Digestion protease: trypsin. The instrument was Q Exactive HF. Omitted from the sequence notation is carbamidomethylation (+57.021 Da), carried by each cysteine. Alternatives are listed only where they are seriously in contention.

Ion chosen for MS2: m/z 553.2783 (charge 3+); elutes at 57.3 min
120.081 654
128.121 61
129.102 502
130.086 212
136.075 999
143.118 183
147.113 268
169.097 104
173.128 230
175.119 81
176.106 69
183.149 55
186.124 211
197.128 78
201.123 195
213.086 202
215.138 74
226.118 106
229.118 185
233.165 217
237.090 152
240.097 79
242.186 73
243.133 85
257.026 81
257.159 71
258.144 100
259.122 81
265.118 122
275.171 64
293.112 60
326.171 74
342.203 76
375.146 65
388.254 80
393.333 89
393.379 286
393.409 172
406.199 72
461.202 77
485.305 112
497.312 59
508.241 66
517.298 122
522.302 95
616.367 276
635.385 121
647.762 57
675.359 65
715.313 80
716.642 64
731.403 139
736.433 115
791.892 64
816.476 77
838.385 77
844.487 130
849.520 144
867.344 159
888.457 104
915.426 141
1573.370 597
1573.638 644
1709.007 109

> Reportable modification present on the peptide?
No.

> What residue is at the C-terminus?
That is lysine (K).

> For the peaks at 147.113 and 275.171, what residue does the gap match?
The spacing comes out at 128.058. That corresponds to glutamine (Q), residue mass 128.059.

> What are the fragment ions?
147.113 y(1) +K, 275.171 y(2) +Q, 388.254 y(3) +I, 517.298 y(4) +E, 616.367 y(5) +V, 816.476 y(7) +SI, 293.112 b(2) +YE, 406.199 b(3) +L, 129.102 y(1)-H2O, 130.086 y(1)-NH3, 257.159 y(2)-H2O, 258.144 y(2)-NH3, 265.118 a(2), 342.203 int(IVE), 136.075 immonium Y

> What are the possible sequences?
- YELEYGSSIVEIQK | 0.90
Looks chimeric with: QQLTLFLSR [z=2] - 175.119 y(1), 522.302 y(4), 635.385 y(5), 731.403 b(6), 736.433 y(6), 844.487 b(7), 849.520 y(7)